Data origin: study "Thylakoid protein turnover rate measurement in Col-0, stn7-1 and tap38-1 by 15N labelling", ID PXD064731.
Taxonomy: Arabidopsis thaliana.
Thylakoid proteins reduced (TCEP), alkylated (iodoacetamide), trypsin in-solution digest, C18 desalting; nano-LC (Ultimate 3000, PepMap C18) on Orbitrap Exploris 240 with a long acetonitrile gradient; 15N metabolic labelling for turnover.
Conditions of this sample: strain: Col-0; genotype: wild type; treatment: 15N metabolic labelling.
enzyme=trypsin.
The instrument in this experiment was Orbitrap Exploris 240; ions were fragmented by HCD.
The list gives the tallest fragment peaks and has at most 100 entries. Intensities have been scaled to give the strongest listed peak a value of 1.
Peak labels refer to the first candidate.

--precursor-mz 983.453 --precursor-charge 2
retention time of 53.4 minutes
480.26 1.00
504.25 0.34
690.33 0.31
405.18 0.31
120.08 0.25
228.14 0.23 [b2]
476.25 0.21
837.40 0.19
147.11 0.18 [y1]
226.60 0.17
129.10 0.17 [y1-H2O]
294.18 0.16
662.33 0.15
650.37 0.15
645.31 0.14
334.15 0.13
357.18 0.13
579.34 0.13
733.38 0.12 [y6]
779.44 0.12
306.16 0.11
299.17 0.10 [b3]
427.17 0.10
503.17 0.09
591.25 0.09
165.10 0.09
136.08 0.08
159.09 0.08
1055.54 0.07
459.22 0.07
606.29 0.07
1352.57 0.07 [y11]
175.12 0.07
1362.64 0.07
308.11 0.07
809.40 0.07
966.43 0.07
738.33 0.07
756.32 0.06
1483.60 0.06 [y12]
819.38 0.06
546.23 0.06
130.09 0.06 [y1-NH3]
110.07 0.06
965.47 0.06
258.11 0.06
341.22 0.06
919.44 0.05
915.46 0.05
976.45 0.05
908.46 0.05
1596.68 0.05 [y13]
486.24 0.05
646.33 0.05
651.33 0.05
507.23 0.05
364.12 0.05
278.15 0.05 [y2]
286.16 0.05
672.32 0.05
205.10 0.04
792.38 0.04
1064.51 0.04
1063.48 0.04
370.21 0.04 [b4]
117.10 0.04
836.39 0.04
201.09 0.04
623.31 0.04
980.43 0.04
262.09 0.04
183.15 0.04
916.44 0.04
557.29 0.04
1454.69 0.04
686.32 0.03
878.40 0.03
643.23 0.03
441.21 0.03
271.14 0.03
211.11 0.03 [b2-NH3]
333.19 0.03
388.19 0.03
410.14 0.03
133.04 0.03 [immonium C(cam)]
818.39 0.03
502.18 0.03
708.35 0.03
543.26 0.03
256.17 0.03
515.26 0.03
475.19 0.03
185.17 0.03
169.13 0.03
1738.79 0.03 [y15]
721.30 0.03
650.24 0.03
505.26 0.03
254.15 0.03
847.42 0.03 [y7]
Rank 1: VQAALMEC(cam)SENPMNIMK
Reliability: strong, 90%
Cleavages seen: 9 of 16
Observed mass: 1964.891 Da